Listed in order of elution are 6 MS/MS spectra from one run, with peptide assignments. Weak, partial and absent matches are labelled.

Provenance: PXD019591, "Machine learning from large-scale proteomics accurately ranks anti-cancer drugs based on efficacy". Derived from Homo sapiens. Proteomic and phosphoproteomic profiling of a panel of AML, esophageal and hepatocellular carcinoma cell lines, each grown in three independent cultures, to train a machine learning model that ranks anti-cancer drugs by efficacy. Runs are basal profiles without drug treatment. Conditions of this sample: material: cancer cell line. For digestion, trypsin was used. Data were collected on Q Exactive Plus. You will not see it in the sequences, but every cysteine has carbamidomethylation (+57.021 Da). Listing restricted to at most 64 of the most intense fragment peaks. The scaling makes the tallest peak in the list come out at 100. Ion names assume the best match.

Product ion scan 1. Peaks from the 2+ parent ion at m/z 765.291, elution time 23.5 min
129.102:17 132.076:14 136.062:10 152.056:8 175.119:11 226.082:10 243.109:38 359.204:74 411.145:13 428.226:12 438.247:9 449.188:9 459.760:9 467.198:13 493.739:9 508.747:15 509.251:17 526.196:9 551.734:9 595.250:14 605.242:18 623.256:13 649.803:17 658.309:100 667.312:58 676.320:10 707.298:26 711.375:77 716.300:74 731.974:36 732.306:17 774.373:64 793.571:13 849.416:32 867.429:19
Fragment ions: 175.119 (y1); 226.082 (b2-NH3); 243.109 (b2); 359.204 (y3); 428.226 (y4-H3PO4); 449.188 (b4-H2O); 467.198 (b4); 526.196 (y4); 551.734 (y10-H3PO4²⁺); 595.250 (y11-H3PO4²⁺); 623.256 (b6-H3PO4); 711.375 (y7-H3PO4); 716.300 (parent-H3PO4²⁺)
Interpretation: NQSHSS(+79.97)PSVS(+79.97)PSR, tentative / NQSHS(+79.97)SPSVS(+79.97)PSR, tentative
From protein: E3 ubiquitin-protein ligase RBBP6 (RBBP6, Q7Z6E9)
Location: 1690-1702

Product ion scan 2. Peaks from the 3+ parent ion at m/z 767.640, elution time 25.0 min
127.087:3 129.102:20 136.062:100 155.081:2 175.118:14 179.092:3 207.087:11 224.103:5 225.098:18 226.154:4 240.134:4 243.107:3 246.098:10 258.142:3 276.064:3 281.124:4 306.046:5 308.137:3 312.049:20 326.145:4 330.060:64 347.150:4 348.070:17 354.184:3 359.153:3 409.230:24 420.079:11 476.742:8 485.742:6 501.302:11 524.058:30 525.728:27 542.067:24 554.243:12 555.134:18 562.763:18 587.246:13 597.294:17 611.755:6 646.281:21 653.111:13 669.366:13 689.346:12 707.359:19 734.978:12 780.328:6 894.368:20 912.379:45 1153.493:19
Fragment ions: 175.118 (y1); 207.087 (b2-H2O); 225.098 (b2); 308.137 (b3-H2O); 326.145 (b3); 347.150 (b7-H2O²⁺); 409.230 (y3); 525.728 (y9-H3PO4²⁺); 554.243 (y10-H3PO4²⁺); 646.281 (y12-H3PO4²⁺); 689.346 (y6-H3PO4); 734.978 (parent-H3PO4³⁺); 780.328 (b8-H2O); 894.368 (b9-H2O); 912.379 (b9); 1153.493 (b12)
Interpretation: HSTPSNSSNPSGPPS(+79.97)PNS(+79.97)PHR, fair / HSTPSNSSNPS(+79.97)GPPS(+79.97)PNSPHR, speculative
From protein: Serine/threonine-protein kinase MRCK beta (CDC42BPB, Q9Y5S2)
Location: 1676-1696

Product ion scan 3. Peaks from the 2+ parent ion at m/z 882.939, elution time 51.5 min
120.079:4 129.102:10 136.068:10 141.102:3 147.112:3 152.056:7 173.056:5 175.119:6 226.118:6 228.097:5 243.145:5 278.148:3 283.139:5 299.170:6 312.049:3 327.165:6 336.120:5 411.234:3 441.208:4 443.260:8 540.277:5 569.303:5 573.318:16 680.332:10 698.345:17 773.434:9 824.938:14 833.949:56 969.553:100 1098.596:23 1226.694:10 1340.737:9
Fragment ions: 175.119 (y1); 228.097 (b3-H3PO4); 243.145 (NK internal); 327.165 (b4-H3PO4); 441.208 (b5-H3PO4); 569.303 (b6-H3PO4); 573.318 (y5); 698.345 (b7-H3PO4); 773.434 (y7); 833.949 (parent-H3PO4²⁺); 969.553 (y9); 1098.596 (y10); 1226.694 (y11); 1340.737 (y12)
Interpretation: S(+79.97)ASVNKEPVSLPGIMR, fair / SAS(+79.97)VNKEPVSLPGIMR, speculative
From protein: LIM domain only protein 7 (LMO7, Q8WWI1)
Location: 1491-1506

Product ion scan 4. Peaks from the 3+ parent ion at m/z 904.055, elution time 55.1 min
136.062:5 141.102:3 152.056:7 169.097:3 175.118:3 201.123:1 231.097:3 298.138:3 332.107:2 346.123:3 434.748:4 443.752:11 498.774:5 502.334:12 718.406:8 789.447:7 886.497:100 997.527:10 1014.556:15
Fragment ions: 141.102 (PA-CO internal); 169.097 (PA internal); 175.118 (y1); 201.123 (SL internal); 231.097 (TE internal); 332.107 (b3); 346.123 (TED internal); 434.748 (y8-H2O²⁺); 443.752 (y8²⁺); 498.774 (y9-H2O²⁺); 502.334 (y4); 718.406 (y6); 789.447 (y7); 886.497 (y8); 997.527 (y9-NH3); 1014.556 (y9)
Interpretation: ESDMEHS(+79.97)PSATEDSLQPATDLLTR, tentative / ESDMEHSPS(+79.97)ATEDSLQPATDLLTR, speculative / ESDMEHSPSAT(+79.97)EDSLQPATDLLTR, speculative / ESDMEHSPSATEDS(+79.97)LQPATDLLTR, speculative
From protein: Zinc finger protein ZFPM2 (ZFPM2, Q8WW38)
Location: 394-417

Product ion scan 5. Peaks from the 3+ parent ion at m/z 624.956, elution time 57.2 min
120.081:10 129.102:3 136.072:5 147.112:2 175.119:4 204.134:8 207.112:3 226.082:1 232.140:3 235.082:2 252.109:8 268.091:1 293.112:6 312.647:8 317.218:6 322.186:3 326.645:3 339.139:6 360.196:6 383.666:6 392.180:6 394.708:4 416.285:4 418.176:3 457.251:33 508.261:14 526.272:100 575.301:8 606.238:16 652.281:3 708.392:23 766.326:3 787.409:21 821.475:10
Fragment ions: 120.081 (immonium F); 129.102 (y1-H2O); 147.112 (y1); 204.134 (y2); 235.082 (b2-NH3); 252.109 (b2); 317.218 (y3); 326.645 (b6-H3PO4²⁺); 339.139 (b3); 383.666 (b7-H3PO4²⁺); 392.180 (YEV internal); 416.285 (y4); 652.281 (b6-H3PO4); 708.392 (y6); 766.326 (b7-H3PO4); 821.475 (y7)
Interpretation: NHSPS(+79.97)FNSTIYEVIGK, fair / NHS(+79.97)PSFNSTIYEVIGK, speculative
From protein: Natural killer cell receptor 2B4 (CD244, Q9BZW8)
Location: 332-347

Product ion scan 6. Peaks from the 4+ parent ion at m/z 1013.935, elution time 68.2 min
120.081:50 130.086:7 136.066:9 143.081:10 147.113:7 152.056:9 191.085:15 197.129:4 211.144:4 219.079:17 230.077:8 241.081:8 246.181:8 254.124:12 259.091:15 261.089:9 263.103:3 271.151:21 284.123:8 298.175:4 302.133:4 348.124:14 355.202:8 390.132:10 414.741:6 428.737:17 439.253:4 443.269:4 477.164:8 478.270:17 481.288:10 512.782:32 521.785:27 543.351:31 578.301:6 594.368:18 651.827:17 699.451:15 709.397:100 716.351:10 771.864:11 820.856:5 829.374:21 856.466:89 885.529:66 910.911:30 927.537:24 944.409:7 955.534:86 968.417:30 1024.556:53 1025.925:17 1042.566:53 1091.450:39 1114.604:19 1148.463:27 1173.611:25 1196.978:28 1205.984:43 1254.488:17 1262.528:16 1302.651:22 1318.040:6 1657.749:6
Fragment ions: 120.081 (immonium F); 130.086 (y1-NH3); 147.113 (y1); 191.085 (SM-CO internal); 211.144 (PL internal); 219.079 (SM internal); 230.077 (ND internal); 241.081 (EE-H2O internal); 246.181 (y2); 254.124 (b2-NH3); 259.091 (EE internal); 261.089 (ME internal); 263.103 (DF internal); 271.151 (b2); 298.175 (PTV internal); 348.124 (SME internal); 355.202 (b6²⁺); 390.132 (MEE internal); 428.737 (b7²⁺); 439.253 (PLLD internal); 443.269 (y7²⁺); 477.164 (SMEE internal); 478.270 (b8²⁺); 481.288 (b4); 512.782 (b9-H2O²⁺); 521.785 (b9²⁺); 543.351 (y5); 578.301 (b10-H2O²⁺); 594.368 (b5); 651.827 (b11²⁺); 699.451 (y6); 709.397 (b6); 716.351 (b12²⁺); 771.864 (y13-H3PO4²⁺); 820.856 (y13²⁺); 829.374 (y14-H3PO4²⁺); 856.466 (b7); 885.529 (y7); 910.911 (y15-H3PO4²⁺); 927.537 (a8); 955.534 (b8); 968.417 (y16-H3PO4²⁺); 1024.556 (b9-H2O); 1025.925 (y17-H3PO4²⁺); 1042.566 (b9); 1091.450 (y18-H3PO4²⁺); 1114.604 (y9); 1173.611 (b10); 1205.984 (y20-H3PO4²⁺); 1262.528 (y21-H3PO4²⁺); 1302.651 (b11); 1657.749 (y14-H3PO4)
Interpretation: NRPLLDFVSMEELNDMDDYDS(+79.97)EDDNDWRPTVVK, firm
Formula: C169H255N44O66PS2
Matched intensity: 90%
From protein: PHD finger protein 14 (PHF14, O94880)
Location: 188-220